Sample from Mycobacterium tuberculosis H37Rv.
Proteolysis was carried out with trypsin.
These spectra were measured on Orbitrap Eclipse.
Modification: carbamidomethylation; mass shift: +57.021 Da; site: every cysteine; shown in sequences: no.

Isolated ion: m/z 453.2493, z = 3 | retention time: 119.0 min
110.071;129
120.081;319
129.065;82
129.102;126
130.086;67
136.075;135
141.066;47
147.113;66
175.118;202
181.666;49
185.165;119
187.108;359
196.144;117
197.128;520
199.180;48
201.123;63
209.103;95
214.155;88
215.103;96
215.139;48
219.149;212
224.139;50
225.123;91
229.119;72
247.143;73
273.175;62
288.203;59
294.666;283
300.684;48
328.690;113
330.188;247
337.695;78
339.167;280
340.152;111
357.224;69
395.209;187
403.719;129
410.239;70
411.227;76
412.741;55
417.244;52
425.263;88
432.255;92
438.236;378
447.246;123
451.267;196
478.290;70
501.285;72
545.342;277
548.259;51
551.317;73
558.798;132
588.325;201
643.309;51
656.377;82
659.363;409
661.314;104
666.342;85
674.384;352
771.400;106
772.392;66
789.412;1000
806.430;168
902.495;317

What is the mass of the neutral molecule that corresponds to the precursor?
Neutral mass: 1356.726 Da; formula: (m/z − 1.00728) × 3.

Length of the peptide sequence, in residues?
11 amino acid residues.

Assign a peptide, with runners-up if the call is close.
QLDVIDELREK, almost certain, 99%

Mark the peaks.
  129.102 y1-H2O
  130.086 y1-NH3
  147.113 y1
  187.108 int(DV-CO)
  201.123 int(LD-CO)
  214.155 a2
  215.103 int(DV)
  224.139 b2-H2O
  225.123 b2-NH3
  229.119 int(LD)
  273.175 y4^2
  328.690 y5-H2O^2
  337.695 y5^2
  339.167 b3-H2O
  340.152 b3-NH3
  395.209 y6^2
  432.255 y3
  438.236 b4-H2O
  447.246 prec-H2O^3
  501.285 y8^2
  545.342 y4
  551.317 b5-H2O
  558.798 y9^2
  656.377 y5-H2O
  666.342 b6-H2O
  674.384 y5
  771.400 y6-H2O
  772.392 y6-NH3
  789.412 y6
  902.495 y7

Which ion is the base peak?
The ion y6 accounts for m/z 789.412: the last 6 residues (DELREK), charge 1+.

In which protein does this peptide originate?
Polymerase/histidinol phosphatase N-terminal domain-containing protein (Rv3856c, P96221), residues 151 to 161.

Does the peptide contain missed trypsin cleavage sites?
The sequence shows 1: after R9.